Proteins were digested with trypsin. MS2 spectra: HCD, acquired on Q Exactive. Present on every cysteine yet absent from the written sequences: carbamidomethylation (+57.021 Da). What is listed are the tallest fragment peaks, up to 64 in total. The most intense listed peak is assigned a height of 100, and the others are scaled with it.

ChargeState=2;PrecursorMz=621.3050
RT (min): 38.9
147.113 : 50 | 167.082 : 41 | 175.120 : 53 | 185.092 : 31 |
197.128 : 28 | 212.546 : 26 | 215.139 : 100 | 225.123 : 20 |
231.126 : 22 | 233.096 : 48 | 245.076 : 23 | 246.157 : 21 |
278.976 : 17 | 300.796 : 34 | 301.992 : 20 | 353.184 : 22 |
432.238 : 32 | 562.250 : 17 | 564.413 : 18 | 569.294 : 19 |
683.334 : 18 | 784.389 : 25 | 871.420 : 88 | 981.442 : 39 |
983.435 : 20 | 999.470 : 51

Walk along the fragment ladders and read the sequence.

From precursor m/z 621.3050 and charge 2+, the neutral mass comes to 1240.595 Da.

y fragments, read from the C-terminus, starting with one water and one proton (19.018):
y1 175.120: +156.102 = R
y2 246.157: +71.037 = A
y3 432.238: +186.081 = W
y4 569.294: +137.056 = H
y5 683.334: +114.040 = N
y6 784.389: +101.055 = T
y7 871.420: +87.031 = S
y8 999.470: +128.050 = Q
From the last y ion to the whole peptide (MH+): 242.13 = a gap that fits E + L/I, or K + N (order open)

Sequence with mass gaps: <gap 242.13>QSTNHWAR.

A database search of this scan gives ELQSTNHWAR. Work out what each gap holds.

EL accounts for the 242.13 gap (calc. 242.127).
Its calculated mass is 1240.595 Da, and the precursor gives 1240.595.

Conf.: 99%
What each peak is: 215.139 a2; 871.420 y7; 175.120 y1; 999.470 y8; 432.238 y3; 784.389 y6; 353.184 b3-H2O; 246.157 y2; 225.123 b2-H2O; 569.294 y4; 683.334 y5